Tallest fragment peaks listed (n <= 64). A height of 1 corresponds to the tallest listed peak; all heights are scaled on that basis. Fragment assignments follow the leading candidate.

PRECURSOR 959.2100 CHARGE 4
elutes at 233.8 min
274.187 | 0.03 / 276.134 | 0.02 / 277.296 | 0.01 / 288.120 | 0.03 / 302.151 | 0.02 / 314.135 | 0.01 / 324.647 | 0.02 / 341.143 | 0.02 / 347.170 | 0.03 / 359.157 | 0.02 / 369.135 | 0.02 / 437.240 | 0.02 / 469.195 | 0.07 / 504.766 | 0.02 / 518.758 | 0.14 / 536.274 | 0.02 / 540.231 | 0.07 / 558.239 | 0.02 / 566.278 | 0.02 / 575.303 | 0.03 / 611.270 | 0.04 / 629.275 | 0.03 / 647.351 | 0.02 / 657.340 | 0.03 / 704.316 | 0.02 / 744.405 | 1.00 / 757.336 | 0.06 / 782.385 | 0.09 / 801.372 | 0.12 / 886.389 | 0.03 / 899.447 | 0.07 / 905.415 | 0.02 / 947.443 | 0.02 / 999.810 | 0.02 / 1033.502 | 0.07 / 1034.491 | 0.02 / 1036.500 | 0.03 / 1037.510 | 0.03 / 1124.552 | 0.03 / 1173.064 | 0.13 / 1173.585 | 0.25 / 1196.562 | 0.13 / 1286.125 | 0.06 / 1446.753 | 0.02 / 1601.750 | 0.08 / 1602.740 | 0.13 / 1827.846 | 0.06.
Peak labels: 274.19 = y2; 276.13 = int(QF); 288.12 = int(TAD); 347.17 = int(AQF); 359.16 = int(ATAD); 437.24 = int(EPPL); 469.20 = b4-H2O; 540.23 = b5-H2O; 558.24 = b5; 566.28 = int(PPLEE); 611.27 = b6-H2O; 629.28 = b6; 647.35 = y5; 744.41 = y6; 757.34 = b7; 782.39 = y20³⁺; 886.39 = b8-H2O; 1033.50 = y9; 1124.55 = y19²⁺; 1173.06 = y20²⁺; 1196.56 = y10; 1286.13 = y22²⁺; 1602.74 = y28²⁺
Plausible peptides:
#1 EIEDAAQFATADPEPPLEELGYHIYSSDPPFEVR via the M+1 peak (90%)
Modifications: none
Formula: C173H250N40O59
Calculated monoisotopic mass: 3831.7792 Da
Matched intensity: 65%
Cleavages seen: 11 of 33
From protein: Pyruvate dehydrogenase E1 component subunit alpha, somatic form, mitochondrial (PDHA1, P08559)
Protein's organism: Homo sapiens
Precursor neutral mass: 3832.811 Da (M+1 peak)
Residues whose order the peaks leave open: E1-A5, F8-D12, P13-E14, P16-I24, S26-D28, P30-E32, V33-R34

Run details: The sample is from Homo sapiens. Recorded for this sample: material: colon mucosa biopsy (sigmoid); clinical group: ulcerative colitis (non-inflamed tissue); method: nanoLC C18, Q Exactive Plus, positive DDA, label-free. Digestion of the proteins employed trypsin. Fragmentation: HCD.